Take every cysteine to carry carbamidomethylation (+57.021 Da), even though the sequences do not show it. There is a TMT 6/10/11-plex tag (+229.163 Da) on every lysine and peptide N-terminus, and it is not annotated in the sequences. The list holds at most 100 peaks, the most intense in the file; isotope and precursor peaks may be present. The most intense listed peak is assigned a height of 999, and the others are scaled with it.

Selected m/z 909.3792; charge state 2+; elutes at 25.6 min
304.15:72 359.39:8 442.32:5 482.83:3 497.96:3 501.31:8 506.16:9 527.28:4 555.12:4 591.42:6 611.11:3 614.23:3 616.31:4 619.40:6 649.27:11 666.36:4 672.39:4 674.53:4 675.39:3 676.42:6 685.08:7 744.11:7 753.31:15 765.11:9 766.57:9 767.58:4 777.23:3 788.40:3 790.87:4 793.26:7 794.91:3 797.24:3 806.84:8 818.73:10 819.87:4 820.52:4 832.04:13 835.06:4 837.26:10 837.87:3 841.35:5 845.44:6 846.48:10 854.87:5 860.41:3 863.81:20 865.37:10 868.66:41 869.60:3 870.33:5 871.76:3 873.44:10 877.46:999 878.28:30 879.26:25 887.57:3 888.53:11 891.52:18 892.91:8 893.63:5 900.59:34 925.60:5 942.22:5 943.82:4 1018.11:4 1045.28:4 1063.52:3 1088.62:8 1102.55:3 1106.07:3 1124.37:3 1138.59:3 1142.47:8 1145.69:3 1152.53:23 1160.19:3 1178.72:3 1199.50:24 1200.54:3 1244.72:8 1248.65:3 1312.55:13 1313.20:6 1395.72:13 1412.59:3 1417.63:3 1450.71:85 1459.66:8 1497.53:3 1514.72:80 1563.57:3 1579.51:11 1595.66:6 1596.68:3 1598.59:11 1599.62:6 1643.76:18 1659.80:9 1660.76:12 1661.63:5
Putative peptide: EM[Oxidation]IGGCCVCSDER [fairly high]
Modified residues: oxidation on M2
Molecular formula: C66[13C]4H117N20[15N]O27S4
Calculated mass: 1816.7415 Da
Precursor error: +1.3 ppm
Bonds covered: 3 of 12
Protein: Protein AF-10 (MLLT10, P55197)
Protein's organism: Homo sapiens
Observed mass: 1816.744 Da
Order not shown by the fragments: E1-I3, G4-V8, C9-D11, E12-R13
Peaks accounted for:
mz,ion
304.15,y2
1199.50,y10
1152.53,b8
1514.72,b11
900.59,precursor-H2O²⁺
1200.54,y10 M+1

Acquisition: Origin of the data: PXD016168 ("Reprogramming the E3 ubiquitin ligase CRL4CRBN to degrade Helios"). The sample was taken from Homo sapiens. Sample conditions: run type: fraction series; strain: Jurkat; material: cells; health: T-cell acute lymphoblastic leukemia cell line; time: 4 hours; tmt channels: vehicle (DMSO) x3, ALV1 1 µM, ALV2 1 µM; fraction: 20. Digestion: trypsin. Spectra were recorded on Orbitrap Fusion Lumos using CID fragmentation. MS2 resolution: low (0.5 m/z tolerance).